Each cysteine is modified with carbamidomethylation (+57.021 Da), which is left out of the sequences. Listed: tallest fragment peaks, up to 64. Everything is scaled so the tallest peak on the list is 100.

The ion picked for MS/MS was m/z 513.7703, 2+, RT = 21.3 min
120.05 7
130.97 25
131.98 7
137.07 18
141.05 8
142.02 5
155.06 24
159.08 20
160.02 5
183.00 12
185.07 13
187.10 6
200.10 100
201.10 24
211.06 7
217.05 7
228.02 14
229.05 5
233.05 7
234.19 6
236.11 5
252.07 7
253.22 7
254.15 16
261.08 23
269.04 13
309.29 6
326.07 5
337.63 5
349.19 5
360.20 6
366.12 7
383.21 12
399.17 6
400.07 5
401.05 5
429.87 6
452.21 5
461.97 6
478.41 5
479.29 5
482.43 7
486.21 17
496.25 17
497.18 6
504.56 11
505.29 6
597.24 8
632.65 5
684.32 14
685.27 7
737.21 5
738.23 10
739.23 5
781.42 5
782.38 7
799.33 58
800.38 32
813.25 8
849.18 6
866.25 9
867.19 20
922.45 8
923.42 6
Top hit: NIDSTLNNK[Label:13C(6)15N(2)], probability 0.99
Chemical formula: C35[13C]6H71N11[15N]2O17
Theoretical neutral mass: 1025.5233 Da
Matched intensity: 49%
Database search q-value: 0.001
Protein: Mannan polymerase II complex ANP1 subunit (ANP1, P32629)
Stretches of unproven order: N1-I2
Fragment annotation:
120.05 7 n/a
130.97 25 n/a
131.98 7 n/a
137.07 18 y1-18
141.05 8 n/a
142.02 5 n/a
155.06 24 y1
159.08 20 n/a
160.02 5 n/a
183.00 12 n/a
185.07 13 n/a
187.10 6 n/a
200.10 100 a2
201.10 24 n/a
211.06 7 b2-17
217.05 7 n/a
228.02 14 b2
229.05 5 n/a
233.05 7 n/a
234.19 6 n/a
236.11 5 n/a
252.07 7 y2-17
253.22 7 n/a
254.15 16 n/a
261.08 23 n/a
269.04 13 y2
309.29 6 n/a
326.07 5 b3-17
337.63 5 n/a
349.19 5 n/a
360.20 6 n/a
366.12 7 y3-17
383.21 12 y3
399.17 6 n/a
400.07 5 n/a
401.05 5 n/a
429.87 6 n/a
452.21 5 n/a
461.97 6 n/a
478.41 5 n/a
479.29 5 n/a
482.43 7 n/a
486.21 17 n/a
496.25 17 y4
497.18 6 y4 13C
504.56 11 precursor-18^2
505.29 6 n/a
597.24 8 y5
632.65 5 n/a
684.32 14 y6
685.27 7 y6 13C
737.21 5 n/a
738.23 10 n/a
739.23 5 n/a
781.42 5 y7-18
782.38 7 y7-17
799.33 58 y7
800.38 32 y7 13C
813.25 8 n/a
849.18 6 n/a
866.25 9 n/a
867.19 20 n/a
922.45 8 n/a
923.42 6 n/a

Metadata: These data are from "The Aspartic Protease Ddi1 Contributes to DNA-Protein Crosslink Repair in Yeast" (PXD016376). Species of origin: Saccharomyces cerevisiae. The study asks whether the conserved aspartic protease Ddi1 helps repair DNA-protein crosslinks in budding yeast. Chromatin from yeast lacking WSS1 and DDI1, complemented with either wild-type DDI1 or the protease-dead ddi1-D220A and treated with hydroxyurea, was compared by SILAC proteomics. For digestion, trypsin was used. Acquired on Orbitrap Fusion with HCD. Fragment masses are of low resolution, good to about 0.5 m/z.